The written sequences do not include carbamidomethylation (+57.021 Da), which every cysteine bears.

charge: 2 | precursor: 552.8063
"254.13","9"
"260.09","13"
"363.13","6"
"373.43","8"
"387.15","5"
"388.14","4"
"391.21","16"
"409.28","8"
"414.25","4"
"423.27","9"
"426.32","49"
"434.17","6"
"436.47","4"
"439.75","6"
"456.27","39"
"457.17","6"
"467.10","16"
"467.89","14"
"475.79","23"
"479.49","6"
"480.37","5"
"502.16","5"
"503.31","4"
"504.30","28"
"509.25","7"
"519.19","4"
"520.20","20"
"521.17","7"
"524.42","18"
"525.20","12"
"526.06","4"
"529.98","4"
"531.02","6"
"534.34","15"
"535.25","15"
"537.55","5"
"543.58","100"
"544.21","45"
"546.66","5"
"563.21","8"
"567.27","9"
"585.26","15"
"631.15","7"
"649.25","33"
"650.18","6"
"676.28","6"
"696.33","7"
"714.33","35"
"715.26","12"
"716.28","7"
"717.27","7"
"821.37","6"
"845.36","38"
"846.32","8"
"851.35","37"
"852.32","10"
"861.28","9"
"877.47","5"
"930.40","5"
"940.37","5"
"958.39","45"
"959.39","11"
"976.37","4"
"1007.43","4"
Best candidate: PGVHEEPVLK 0.99
Mods: none; Cleavages seen: 8 of 9; Measured neutral mass: 1103.598 Da; Cleavage: one end was not made by the enzyme; Stretches of unproven order: P7-V8
Interpreted peaks: b3 at 254.13, y2 at 260.09, a4 at 363.13, b4 at 391.21, b8²⁺ at 423.27, y7²⁺ at 426.32, y4 at 456.27, y4 isotope at 457.17, y8²⁺ at 475.79, b5-H2O at 502.16, y9²⁺ at 504.30, b5 at 520.20, b5 isotope at 521.17, precursor-H2O²⁺ at 543.58, y5-H2O at 567.27, y5 at 585.26, b6-H2O at 631.15, b6 at 649.25, b6 isotope at 650.18, y6-H2O at 696.33, y6 at 714.33, y6 isotope at 715.26, b8 at 845.36, b8 isotope at 846.32, y7 at 851.35, y7 isotope at 852.32, a9 at 930.40, b9-H2O at 940.37, b9 at 958.39, b9 isotope at 959.39, y9 at 1007.43

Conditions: Sample details: run type: standard; material: synthetic tryptic peptide pool. Fragment spectra were generated by CID and measured on Orbitrap Fusion ETD. Low-resolution MS/MS; allow 0.5 m/z on fragment masses. The peptides are synthetic standards.